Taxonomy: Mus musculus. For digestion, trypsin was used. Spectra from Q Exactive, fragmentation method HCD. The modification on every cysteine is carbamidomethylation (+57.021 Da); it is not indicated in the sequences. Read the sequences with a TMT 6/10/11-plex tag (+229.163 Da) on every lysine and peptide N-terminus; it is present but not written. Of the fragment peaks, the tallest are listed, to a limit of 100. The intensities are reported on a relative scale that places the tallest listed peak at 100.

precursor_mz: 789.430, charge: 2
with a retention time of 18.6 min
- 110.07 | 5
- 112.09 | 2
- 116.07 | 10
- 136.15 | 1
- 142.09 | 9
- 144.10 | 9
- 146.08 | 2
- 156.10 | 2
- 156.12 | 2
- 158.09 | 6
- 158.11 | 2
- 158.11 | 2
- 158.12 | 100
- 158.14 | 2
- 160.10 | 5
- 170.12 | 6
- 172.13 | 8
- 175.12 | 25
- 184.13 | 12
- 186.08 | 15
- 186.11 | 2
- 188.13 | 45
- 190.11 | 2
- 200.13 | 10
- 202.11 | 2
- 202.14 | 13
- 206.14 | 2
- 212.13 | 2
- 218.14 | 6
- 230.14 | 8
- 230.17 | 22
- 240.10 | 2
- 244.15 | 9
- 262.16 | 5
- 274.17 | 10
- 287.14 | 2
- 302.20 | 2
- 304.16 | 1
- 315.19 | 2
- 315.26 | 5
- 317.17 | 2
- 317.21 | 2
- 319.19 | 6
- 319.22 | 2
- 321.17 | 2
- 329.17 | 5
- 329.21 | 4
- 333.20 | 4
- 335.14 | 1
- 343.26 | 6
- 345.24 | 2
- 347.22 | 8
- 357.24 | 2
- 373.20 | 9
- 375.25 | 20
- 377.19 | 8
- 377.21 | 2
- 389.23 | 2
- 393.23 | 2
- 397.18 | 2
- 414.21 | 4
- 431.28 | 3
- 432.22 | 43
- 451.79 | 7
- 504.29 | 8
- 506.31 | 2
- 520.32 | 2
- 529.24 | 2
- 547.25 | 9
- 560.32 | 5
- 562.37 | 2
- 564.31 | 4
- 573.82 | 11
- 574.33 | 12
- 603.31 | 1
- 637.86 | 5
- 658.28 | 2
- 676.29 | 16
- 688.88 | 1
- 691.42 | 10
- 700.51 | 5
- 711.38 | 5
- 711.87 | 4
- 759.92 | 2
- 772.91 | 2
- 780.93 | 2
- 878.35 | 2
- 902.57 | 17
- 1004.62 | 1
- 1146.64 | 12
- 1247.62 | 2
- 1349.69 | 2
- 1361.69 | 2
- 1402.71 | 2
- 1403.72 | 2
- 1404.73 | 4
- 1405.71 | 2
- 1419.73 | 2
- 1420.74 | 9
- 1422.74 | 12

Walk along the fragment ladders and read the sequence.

Precursor neutral mass is 1576.845 Da (m/z 789.430, charge state 2+).

y ions: C-terminus first, starting mass water plus a proton (19.018):
y1 175.12: +156.10 = R
y2 304.16: +129.04 = E
y3 432.22: +128.06 = Q
y4 547.25: +115.03 = D
y5 676.29: +129.04 = E
y7 878.35: +202.06 = a gap (could be A + M, or D + S, in either order)
From the last y ion to the whole peptide (MH+): 699.50 = a gap (could be K(+229.16) + L/I, after taking off the terminal +229.16, in either order)

Series: b; read from: N-terminus; start: a proton (1.007):
b1 343.26: +342.25 = L/I with the terminal +229.16
b2 700.51: +357.25 = K(+229.16)
b4 902.57: +202.06 = a gap (could be A + M, or D + S, in either order)
b6 1146.64: +244.07 = a gap (could be D + E, or M(+15.99) + P, in either order)
Mass difference, last b ion to MH+ minus H2O: 413.20 = a gap, not read here

Together the steps give LK[gap 202.06]EDQER, with each open stretch written as its mass. L = Leu or Ile.

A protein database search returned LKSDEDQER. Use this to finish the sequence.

202.06 = SD (calculated 202.059)
Peptide mass: 1576.846 Da (calculated).

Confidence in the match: 0.99
Annotation: 112.09 immonium R-NH3, 158.09 y1-NH3, 175.12 y1, 230.17 intact tag, 287.14 y2-NH3, 304.16 y2, 315.26 a1, 343.26 b1, 414.21 y3-H2O, 432.22 y3, 451.79 b4 2+, 529.24 y4-H2O, 547.25 y4, 573.82 b6 2+, 574.33 b6 2+ isotope, 637.86 b7 2+, 658.28 y5-H2O, 676.29 y5, 700.51 b2, 780.93 prec-NH3 2+, 878.35 y7, 902.57 b4, 1146.64 b6